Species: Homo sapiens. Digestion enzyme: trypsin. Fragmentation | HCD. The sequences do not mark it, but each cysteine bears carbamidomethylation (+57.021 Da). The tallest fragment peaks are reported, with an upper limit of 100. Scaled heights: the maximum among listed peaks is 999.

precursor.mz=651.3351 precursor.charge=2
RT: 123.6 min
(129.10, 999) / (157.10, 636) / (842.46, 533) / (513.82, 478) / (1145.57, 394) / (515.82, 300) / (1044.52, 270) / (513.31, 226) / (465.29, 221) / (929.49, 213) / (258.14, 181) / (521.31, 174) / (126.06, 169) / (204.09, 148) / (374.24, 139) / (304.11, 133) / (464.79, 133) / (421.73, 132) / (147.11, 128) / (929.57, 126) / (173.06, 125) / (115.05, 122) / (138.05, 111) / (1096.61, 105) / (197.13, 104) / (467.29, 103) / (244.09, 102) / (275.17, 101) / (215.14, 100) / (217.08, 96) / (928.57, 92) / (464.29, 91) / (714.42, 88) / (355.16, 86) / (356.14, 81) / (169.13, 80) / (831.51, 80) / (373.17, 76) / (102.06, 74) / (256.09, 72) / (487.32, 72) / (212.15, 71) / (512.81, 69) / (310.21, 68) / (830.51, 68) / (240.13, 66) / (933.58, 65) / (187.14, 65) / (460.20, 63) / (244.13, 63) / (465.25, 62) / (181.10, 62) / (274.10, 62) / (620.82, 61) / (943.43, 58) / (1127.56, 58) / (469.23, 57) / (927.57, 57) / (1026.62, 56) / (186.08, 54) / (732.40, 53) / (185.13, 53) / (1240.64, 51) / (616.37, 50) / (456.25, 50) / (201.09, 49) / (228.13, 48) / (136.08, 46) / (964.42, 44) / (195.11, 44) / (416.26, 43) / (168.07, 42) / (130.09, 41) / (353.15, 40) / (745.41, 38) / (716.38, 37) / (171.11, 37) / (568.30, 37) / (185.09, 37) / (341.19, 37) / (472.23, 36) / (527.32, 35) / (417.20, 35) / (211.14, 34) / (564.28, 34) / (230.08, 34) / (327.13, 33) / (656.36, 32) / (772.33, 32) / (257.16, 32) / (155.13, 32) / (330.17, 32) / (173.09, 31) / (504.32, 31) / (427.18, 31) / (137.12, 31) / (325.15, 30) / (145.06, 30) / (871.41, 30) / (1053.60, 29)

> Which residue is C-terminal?
K, that is, lysine.

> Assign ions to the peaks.
y1+ +K 147.11
y2+ +Q 275.17
y3+ +V 374.24
y4+ +I 487.32
y5+ +E 616.37
y6+ +E 745.41
y7+ +P 842.46
y7++ 421.73
y8+ +S 929.49
y8++ 465.25
y9+ +D 1044.52
y10+ +T 1145.57
b1+ +[Carbamyl]-I 157.10
b2+ +T 258.14
b3+ +D 373.17
b4+ +S 460.20
y1-NH3+ 130.09
y2-H2O+ 257.16
y8-H2O++ 456.25
y10-H2O+ 1127.56
y10-H2O++ 564.28
b2-H2O+ 240.13
b3-H2O+ 355.16
a1+ 129.10
internal SP 185.09
internal TD 217.08
internal VQ 228.13
internal TDS 304.11
internal PEE 356.14
internal PEEI 469.23
internal PEEIV 568.30
imm(E) 102.06

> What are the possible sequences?
[Carbamyl]-ITDSPEEIVQK (prob. 99%)